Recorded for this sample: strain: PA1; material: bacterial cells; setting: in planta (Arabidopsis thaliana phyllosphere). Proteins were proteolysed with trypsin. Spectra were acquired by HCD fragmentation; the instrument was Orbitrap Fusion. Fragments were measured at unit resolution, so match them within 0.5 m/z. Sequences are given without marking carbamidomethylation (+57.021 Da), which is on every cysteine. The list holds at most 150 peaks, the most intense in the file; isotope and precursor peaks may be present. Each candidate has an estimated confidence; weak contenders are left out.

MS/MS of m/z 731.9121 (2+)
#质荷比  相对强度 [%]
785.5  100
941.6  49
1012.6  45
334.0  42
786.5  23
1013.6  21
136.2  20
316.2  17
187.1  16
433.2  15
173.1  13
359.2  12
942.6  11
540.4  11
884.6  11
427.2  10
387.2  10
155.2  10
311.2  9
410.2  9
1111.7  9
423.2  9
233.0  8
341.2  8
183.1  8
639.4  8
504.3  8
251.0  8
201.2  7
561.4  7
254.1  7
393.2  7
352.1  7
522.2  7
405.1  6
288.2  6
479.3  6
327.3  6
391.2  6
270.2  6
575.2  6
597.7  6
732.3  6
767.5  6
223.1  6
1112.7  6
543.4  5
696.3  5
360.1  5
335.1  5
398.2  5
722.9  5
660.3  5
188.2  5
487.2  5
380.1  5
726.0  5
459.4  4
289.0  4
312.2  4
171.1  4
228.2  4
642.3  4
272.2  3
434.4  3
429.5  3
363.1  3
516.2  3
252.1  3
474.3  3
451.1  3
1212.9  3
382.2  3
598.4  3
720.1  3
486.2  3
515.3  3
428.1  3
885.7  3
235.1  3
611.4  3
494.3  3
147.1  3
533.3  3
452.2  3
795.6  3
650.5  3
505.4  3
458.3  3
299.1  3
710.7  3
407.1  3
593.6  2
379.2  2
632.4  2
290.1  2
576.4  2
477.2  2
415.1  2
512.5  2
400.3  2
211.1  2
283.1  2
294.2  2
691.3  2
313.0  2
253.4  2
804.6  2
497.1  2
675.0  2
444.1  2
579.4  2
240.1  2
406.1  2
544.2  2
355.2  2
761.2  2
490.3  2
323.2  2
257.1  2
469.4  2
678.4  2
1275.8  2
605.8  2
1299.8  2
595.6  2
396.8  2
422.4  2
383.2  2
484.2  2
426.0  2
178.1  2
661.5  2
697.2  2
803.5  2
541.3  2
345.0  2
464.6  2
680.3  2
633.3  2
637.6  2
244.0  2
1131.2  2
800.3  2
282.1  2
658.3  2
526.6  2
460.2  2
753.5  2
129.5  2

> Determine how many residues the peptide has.
Number of residues: 14.

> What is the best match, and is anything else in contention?
- YSTVAGVPLTDLVK - confident

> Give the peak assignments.
* 147.1 = y1
* 223.1 = a2
* 228.2 = y2-H2O
* 233.0 = b2-H2O
* 334.0 = b3-H2O
* 352.1 = b3
* 359.2 = y3
* 423.2 = a4
* 433.2 = b4-H2O
* 474.3 = y4
* 494.3 = a5
* 504.3 = b5-H2O
* 505.4 = b5-H2O 13C
* 522.2 = b5
* 561.4 = b6-H2O
* 579.4 = b6
* 660.3 = b7-H2O
* 661.5 = b7-H2O 13C
* 678.4 = b7
* 767.5 = y7-H2O
* 785.5 = y7
* 786.5 = y7 13C
* 884.6 = y8
* 885.7 = y8 13C
* 941.6 = y9
* 942.6 = y9 13C
* 1012.6 = y10
* 1013.6 = y10 13C
* 1111.7 = y11
* 1112.7 = y11 13C

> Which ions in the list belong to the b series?
b3, b5, b6 and b7.